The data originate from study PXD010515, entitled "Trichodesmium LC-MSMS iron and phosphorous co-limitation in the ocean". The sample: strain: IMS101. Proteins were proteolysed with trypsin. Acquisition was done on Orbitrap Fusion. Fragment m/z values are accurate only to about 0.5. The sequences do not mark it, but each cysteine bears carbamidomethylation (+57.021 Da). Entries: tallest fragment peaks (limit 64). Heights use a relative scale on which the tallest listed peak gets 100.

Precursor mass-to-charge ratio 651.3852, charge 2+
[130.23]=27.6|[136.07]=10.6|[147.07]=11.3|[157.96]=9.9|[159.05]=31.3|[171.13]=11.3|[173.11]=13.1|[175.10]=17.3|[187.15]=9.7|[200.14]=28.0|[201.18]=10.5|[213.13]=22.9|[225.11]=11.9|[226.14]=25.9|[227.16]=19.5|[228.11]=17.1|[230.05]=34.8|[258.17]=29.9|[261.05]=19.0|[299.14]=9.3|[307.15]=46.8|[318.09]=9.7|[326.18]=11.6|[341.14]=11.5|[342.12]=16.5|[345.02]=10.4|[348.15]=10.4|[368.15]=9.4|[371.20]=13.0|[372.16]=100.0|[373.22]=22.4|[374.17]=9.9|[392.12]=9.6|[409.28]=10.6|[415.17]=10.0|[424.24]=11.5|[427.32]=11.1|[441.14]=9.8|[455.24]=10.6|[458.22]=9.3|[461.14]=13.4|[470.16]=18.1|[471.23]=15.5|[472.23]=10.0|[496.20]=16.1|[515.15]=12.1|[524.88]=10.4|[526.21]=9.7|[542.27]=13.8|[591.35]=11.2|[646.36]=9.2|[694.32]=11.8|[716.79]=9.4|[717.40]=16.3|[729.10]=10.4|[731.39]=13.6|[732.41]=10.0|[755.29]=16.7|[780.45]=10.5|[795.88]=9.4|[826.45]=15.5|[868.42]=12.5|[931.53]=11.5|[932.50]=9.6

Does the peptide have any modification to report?
None.

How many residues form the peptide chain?
11 residues in total.

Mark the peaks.
y1 +K = 147.07; y3 +PQ = 372.16; y6 +FLV = 731.39; y8 +SL = 931.53; b2 +WA = 258.17; b3 +L = 371.20; b4 +S = 458.22; a2 = 230.05; y3 13C = 373.22

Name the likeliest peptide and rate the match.
WALSLFLVPQK
How sure: 0.99

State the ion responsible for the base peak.
m/z 372.16 is identified as y3, representing the last 3 residues (PQK), charge 1+.

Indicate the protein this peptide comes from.
Rhodanese-like (Tery_4284, Q10WU4), residues 126 to 136.

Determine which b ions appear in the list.
b2, b3 and b4.

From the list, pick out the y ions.
y1, y3, y6 and y8.